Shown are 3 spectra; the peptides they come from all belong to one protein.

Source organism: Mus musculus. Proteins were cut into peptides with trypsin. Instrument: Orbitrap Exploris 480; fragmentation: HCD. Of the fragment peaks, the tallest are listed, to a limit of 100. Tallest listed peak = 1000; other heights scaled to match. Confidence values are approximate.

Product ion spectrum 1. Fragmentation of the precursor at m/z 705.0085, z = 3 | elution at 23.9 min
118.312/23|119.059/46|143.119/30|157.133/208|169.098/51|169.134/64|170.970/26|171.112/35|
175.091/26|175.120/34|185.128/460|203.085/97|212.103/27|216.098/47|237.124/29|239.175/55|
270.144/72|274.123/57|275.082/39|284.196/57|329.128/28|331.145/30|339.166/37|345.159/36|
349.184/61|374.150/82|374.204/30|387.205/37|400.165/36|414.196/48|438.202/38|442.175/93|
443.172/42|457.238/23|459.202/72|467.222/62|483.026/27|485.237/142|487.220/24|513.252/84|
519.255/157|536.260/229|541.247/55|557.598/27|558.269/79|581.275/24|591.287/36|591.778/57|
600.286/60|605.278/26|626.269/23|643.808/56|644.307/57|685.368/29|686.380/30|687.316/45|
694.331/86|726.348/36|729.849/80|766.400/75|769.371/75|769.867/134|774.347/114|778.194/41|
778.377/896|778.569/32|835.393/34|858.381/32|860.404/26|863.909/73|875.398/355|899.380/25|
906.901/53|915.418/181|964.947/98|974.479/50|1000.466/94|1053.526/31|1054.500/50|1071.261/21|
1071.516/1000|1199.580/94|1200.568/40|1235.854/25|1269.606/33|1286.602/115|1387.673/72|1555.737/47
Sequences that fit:
1. LAVCGNPATSQPVTSSNHSSR [0.99]
Explained peaks:
143.12	internal AV-CO
157.13	a2
169.10	internal PA
171.11	internal AV
175.09	internal VC-CO
175.12	y1
185.13	b2
203.09	internal VC
212.10	internal NP
216.10	internal SQ
270.14	internal PAT
274.12	internal AVC
275.08	internal CGN
284.20	b3
331.15	internal AVCG
349.18	y3
374.15	internal VCGN
387.21	b4
414.20	internal TSQP
438.20	y8(2+)
485.24	internal PATSQ
536.26	y10(2+)
541.25	b6-NH3
558.27	b6
591.29	y11-H2O(2+)
591.78	y11-NH3(2+)
600.29	y5
643.81	y12(2+)
644.31	y12(2+) 13C
687.32	y6
694.33	y13(2+)
729.85	y14(2+)
769.37	y15-H2O(2+)
769.87	y15-NH3(2+)
774.35	y7
778.38	y15(2+)
835.39	y16(2+)
858.38	y8-NH3
863.91	y17(2+)
875.40	y8
906.90	y18-NH3(2+)
915.42	y18(2+)
964.95	y19(2+)
1000.47	y20(2+)
1054.50	y10-NH3
1071.52	y10
1199.58	y11
1286.60	y12
1387.67	y13
1555.74	y15

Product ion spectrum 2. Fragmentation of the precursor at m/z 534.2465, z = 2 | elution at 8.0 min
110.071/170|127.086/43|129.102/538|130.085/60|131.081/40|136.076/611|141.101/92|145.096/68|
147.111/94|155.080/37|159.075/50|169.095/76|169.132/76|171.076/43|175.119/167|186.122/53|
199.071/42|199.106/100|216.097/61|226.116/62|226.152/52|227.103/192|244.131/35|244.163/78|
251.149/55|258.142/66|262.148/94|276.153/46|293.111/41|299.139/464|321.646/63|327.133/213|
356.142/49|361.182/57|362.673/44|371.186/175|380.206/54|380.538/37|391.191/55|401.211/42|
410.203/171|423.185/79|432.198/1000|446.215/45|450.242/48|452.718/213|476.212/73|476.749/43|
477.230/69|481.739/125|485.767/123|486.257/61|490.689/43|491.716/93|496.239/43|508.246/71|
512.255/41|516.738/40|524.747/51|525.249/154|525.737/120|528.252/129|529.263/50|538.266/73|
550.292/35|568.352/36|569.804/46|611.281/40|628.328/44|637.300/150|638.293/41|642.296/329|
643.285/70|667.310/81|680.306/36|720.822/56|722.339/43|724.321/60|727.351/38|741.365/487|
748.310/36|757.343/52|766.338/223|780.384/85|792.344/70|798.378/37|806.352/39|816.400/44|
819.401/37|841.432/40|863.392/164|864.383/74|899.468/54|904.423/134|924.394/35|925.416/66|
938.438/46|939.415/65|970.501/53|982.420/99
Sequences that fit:
1. YYVNHESR [0.90]
Explained peaks:
110.07	imm H
136.08	imm Y
175.12	y1
262.15	y2
299.14	a2
321.65	y5(2+)
327.13	b2
362.67	y6-NH3(2+)
371.19	y6(2+)
391.19	y3
452.72	y7(2+)
525.25	precursor-H2O(2+)
525.74	precursor-NH3(2+)
528.25	y4
642.30	y5
741.37	y6
806.35	b6
904.42	y7

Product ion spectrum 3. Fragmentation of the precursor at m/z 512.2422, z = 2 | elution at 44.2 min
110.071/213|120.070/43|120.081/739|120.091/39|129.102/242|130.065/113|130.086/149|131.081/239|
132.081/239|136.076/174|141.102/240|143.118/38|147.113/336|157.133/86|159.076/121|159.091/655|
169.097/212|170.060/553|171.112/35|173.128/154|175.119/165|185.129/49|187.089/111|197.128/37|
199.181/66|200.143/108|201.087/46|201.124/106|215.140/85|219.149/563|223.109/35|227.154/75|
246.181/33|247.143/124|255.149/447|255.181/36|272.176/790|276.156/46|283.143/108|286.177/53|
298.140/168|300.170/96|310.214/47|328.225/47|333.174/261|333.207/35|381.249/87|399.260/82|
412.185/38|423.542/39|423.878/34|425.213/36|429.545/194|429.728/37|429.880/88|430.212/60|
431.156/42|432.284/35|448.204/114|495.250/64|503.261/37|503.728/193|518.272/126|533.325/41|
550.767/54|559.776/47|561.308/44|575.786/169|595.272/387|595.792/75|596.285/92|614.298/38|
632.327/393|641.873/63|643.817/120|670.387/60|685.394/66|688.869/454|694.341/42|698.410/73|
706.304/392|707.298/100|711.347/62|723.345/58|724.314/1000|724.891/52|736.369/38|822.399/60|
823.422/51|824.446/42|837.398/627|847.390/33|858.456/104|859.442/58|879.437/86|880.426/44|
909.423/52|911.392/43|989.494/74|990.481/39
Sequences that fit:
1. WIEFDGEK [0.99]
Explained peaks:
120.08	imm F
129.10	y1-H2O
130.09	y1-NH3
147.11	y1
159.09	imm W
272.18	a2
276.16	y2
298.14	y5(2+)
300.17	b2
333.17	y3
448.20	y4
503.73	precursor-NH3(2+)
595.27	y5
706.30	y6-H2O
724.31	y6
837.40	y7

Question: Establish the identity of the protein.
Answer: E3 ubiquitin-protein ligase NEDD4 (Nedd4, P46935).

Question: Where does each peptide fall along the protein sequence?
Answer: YYVNHESR (266-273), LAVCGNPATSQPVTSSNHSSR (362-382), WIEFDGEK (561-568).

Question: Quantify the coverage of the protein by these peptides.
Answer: 37 of 887 residues covered (4%).